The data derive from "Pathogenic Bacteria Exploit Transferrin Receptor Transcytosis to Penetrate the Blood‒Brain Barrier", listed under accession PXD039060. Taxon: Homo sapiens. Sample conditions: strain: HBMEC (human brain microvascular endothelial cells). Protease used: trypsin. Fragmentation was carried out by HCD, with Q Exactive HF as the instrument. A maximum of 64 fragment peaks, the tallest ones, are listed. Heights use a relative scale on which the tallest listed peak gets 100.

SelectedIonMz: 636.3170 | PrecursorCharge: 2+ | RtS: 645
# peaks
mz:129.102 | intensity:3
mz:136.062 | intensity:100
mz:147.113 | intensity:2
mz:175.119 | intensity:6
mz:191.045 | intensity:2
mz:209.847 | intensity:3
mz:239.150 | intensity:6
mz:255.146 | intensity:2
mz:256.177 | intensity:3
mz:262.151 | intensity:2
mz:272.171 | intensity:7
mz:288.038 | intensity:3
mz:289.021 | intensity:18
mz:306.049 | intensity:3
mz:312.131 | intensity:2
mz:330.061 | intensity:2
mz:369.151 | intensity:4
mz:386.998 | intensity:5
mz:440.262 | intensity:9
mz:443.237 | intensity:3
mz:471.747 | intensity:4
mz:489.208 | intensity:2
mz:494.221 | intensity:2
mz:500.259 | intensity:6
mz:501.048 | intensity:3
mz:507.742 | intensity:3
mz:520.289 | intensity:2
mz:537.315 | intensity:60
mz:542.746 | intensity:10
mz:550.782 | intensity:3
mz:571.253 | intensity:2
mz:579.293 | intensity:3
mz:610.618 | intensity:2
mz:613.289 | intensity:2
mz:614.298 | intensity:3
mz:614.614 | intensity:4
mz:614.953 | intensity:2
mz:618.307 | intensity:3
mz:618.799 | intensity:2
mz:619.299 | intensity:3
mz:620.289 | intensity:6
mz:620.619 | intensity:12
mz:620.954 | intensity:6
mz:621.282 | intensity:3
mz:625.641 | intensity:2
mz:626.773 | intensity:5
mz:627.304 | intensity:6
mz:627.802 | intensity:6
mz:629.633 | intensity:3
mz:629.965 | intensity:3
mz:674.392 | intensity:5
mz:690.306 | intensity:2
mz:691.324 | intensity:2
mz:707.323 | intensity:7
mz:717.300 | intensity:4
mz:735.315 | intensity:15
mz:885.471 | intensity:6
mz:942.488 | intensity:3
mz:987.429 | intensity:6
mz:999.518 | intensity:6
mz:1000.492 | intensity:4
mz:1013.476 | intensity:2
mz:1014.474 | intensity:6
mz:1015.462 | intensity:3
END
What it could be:
- GGGTGGPNHPPAPR [firm]
PTMs: none
Intensity explained: 39%
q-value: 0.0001
From protein: Protein PRRC2A (PRRC2A, P48634)
Order taken from the database: P7-H9, P11-A12
Matched peaks:
175.12 → y1
255.15 → y2-NH3
272.17 → y2
312.13 → b5-H2O
369.15 → b6-H2O
440.26 → y4
443.24 → y8^2+
471.75 → y9^2+
500.26 → y10^2+
520.29 → y5-NH3
537.32 → y5
550.78 → y11^2+
579.29 → y12^2+
627.30 → precursor-H2O^2+
627.80 → precursor-NH3^2+
707.32 → a9
717.30 → b9-H2O
735.32 → b9
885.47 → y8
942.49 → y9
999.52 → y10